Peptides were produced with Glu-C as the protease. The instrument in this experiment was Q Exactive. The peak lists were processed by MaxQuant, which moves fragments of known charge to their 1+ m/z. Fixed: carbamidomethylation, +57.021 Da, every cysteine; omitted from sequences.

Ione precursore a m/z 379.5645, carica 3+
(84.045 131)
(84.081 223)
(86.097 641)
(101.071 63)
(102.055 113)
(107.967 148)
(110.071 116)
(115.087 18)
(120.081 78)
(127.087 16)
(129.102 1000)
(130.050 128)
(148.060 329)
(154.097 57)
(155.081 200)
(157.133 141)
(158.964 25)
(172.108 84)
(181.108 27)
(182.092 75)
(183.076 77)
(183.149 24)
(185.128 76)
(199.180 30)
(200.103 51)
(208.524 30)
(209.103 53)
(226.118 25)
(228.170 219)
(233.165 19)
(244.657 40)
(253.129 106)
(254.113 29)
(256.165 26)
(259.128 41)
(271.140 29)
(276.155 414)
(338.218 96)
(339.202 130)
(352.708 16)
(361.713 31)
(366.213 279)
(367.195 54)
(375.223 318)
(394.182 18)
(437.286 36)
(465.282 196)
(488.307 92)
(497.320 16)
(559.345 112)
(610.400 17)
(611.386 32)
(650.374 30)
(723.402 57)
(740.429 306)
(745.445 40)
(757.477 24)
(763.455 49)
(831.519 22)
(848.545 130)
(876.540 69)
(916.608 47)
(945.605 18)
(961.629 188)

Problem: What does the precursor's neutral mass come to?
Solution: Taking the proton mass 1.00728 off the m/z and then multiplying by 3 gives 1135.672 Da.

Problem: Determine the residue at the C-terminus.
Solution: Glutamate, written E.

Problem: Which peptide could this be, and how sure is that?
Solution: HANAKKILLE
Posterior probability: 99%
Also possible: none found

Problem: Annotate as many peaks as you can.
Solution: 148.060: y1; 209.103: b2; 394.182: b4; 650.374: b6; 763.455: b7; 876.540: b8; 130.050: y1-H2O; 253.129: b5-NH3(2+); 745.445: b7-H2O; 181.108: a2; 848.545: a8; 84.045: imm E-H2O; 84.081: imm K-NH3; 86.097: imm L/I; 102.055: imm E; 110.071: imm H

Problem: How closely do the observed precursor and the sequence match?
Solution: Compared with the calculated m/z (379.5644), the error amounts to +0.3 ppm.